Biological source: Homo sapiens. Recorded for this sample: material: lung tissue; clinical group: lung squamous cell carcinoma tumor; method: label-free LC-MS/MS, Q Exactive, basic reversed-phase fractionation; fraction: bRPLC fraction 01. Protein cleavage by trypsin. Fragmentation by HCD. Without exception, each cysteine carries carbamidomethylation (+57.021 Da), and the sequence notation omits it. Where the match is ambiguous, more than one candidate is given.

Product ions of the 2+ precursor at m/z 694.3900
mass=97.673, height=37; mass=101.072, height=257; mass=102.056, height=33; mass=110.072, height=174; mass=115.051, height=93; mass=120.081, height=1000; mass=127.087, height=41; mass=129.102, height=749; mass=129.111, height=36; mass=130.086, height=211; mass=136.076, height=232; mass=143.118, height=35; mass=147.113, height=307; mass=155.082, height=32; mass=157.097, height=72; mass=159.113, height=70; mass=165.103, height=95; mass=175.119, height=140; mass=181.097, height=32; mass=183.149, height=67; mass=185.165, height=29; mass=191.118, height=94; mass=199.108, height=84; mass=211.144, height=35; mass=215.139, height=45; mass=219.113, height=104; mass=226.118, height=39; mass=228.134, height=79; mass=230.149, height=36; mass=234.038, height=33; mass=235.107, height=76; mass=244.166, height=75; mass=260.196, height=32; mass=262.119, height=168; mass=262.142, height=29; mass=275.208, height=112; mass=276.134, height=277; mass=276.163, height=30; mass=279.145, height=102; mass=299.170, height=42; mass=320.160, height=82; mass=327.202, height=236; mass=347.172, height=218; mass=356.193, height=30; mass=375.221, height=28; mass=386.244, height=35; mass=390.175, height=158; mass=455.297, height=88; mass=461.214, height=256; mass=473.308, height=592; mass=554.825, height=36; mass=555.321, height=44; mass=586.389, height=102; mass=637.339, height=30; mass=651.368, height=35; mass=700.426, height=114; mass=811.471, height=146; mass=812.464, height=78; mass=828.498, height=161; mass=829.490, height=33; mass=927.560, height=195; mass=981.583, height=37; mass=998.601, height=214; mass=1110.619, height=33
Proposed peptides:
1. [+43.0058]-AFQAVQNLPTKK (prob. 99%)
Modifications: carbamylation on the N-terminus
Formula: C62H102N18O18
Theoretical neutral mass: 1386.7619 Da
Precursor mass error: +2.5 ppm
Cleavages seen: 10 of 11
Species: Homo sapiens
Peak annotations:
ion	m/z
Imm-Q	101.072
b1	115.051
Imm-F	120.081
y1-H2O	129.102
y1-NH3	130.086
y1	147.113
int. PT-H2O	181.097
int. LP-CO	183.149
int. PT	199.108
int. LP	211.144
int. VQ	228.134
int. TK	230.149
b2	262.119
y2	275.208
int. FQ	276.134
int. QAV	299.170
int. PTK	327.202
int. FQA	347.172
int. QNL	356.193
b3	390.175
y4-H2O	455.297
b4	461.214
y4	473.308
y10-H2O^2	554.825
y10-NH3^2	555.321
y5	586.389
y6	700.426
y7-NH3	811.471
y7	828.498
y8	927.560
y9-NH3	981.583
y9	998.601